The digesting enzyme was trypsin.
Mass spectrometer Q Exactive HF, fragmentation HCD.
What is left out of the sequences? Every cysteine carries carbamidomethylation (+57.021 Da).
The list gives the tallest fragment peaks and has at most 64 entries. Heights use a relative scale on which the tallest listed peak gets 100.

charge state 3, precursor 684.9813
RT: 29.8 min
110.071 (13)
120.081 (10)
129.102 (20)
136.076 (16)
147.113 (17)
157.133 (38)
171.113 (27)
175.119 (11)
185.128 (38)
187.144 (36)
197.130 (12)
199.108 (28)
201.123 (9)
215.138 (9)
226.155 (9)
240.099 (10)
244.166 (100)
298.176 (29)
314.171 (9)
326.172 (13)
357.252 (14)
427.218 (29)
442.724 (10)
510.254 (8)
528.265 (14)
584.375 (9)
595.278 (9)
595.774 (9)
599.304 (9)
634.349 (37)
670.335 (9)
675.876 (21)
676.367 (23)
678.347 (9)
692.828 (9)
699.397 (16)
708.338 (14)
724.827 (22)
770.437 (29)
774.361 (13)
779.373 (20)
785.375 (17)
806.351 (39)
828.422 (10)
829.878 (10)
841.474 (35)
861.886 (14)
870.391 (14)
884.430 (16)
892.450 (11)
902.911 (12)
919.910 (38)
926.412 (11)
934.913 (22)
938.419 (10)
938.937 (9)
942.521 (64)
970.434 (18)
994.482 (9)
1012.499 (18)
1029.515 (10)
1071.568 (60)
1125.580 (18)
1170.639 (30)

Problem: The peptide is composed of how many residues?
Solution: Length: 17 residues.

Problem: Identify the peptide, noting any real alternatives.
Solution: LAEQYCVCHLATGDM(ox)LR
Confidence in the match: 0.99
Also possible: nothing close

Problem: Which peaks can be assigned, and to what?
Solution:
110.071 → immonium H
136.076 → immonium Y
157.133 → a2
175.119 → y1
185.128 → b2
314.171 → b3
510.254 → int(VCHL)
595.278 → y10++
595.774 → y10++ iso1
692.828 → y12-CH4SO++
708.338 → y6
724.827 → y12++
774.361 → y13-CH4SO++
779.373 → y7
806.351 → y13++
861.886 → y14-NH3++
870.391 → y14++
892.450 → y8
902.911 → y15-CH4SO++
926.412 → y15-NH3++
934.913 → y15++
970.434 → y16++
1012.499 → y9-NH3
1029.515 → y9
Probable second peptide in the scan: TPVETAADVQIPK, 2+, precursor 684.87. Ions: y1 147.113, b2 199.108, y2 244.166, b3 298.176, y3 357.252, b4 427.218, b5 528.265, y5 584.375, b6 599.304, y7 770.437, y8 841.474, y9 942.521, y10 1071.568, b11 1125.580, y11 1170.639